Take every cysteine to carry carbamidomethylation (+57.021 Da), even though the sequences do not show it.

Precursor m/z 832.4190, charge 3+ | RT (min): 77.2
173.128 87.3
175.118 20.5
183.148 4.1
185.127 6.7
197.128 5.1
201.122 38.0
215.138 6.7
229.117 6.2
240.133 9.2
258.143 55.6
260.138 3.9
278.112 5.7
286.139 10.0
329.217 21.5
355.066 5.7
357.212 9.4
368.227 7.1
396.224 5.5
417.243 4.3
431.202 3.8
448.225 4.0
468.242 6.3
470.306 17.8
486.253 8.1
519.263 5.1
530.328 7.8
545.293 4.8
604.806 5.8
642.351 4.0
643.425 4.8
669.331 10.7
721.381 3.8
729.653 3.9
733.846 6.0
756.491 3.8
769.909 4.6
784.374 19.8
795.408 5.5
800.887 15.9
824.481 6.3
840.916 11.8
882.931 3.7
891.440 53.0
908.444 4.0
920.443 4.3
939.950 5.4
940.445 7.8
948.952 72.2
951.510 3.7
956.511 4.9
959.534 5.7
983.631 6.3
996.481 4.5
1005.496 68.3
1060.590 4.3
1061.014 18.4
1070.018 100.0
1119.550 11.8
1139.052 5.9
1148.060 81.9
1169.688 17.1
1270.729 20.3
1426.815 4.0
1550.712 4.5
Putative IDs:
#1 SLGVEIDTLTEEQERYLASWR	99%
PTMs: none
Theoretical neutral mass: 2494.2340 Da
Mass error: +0.5 ppm
Cleavages seen: 16 of 20
Precursor neutral mass: 2494.235 Da
Stretches of unproven order: S1-L2, Q13-E14, Y16-L17, S19-W20
Peak assignments: 175.118 y1, 448.225 y3, 519.263 y4, 260.138 y4++, 795.408 y6, 951.510 y7, 604.806 y9++, 669.331 y10++, 733.846 y11++, 784.374 y12++, 840.916 y13++, 891.440 y14++, 948.952 y15++, 1005.496 y16++, 1070.018 y17++, 1119.550 y18++, 1148.060 y19++, 201.122 b2, 258.143 b3, 357.212 b4, 486.253 b5, 431.202 y3-NH3, 1550.712 y12-NH3, 882.931 y14-NH3++, 939.950 y15-H2O++, 940.445 y15-NH3++, 996.481 y16-H2O++, 1061.014 y17-H2O++, 1139.052 y19-H2O++, 240.133 b3-H2O, 468.242 b5-H2O, 173.128 a2, 329.217 a4, 185.127 int. LA, 197.128 int. TL-H2O, 215.138 int. TL, 229.117 int. VE, 286.139 int. GVE

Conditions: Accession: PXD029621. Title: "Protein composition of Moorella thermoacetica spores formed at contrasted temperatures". Organism of origin: Moorella thermoacetica ATCC 39073. Protease: trypsin. Instrument: Exactive Plus, HCD.